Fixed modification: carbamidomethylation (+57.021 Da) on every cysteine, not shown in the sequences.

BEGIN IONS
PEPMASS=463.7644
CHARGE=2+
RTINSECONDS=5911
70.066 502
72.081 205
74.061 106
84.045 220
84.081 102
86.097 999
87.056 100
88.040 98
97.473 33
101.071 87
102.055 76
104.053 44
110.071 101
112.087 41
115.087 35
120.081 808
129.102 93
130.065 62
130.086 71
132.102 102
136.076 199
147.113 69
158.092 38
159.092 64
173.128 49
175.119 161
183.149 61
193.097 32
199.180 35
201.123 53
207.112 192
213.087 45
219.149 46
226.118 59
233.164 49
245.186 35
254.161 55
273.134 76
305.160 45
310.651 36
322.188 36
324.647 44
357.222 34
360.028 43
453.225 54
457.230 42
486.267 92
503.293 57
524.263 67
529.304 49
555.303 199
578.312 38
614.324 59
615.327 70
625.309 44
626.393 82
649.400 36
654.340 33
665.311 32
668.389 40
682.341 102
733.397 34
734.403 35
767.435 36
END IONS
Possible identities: no confident match
Precursor neutral mass: 925.514 Da

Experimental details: Derived from Mus musculus. Conditions of this sample: genotype: wild type. enzyme=trypsin. The peptide ions were fragmented by HCD; the mass spectrometer was Q Exactive Plus.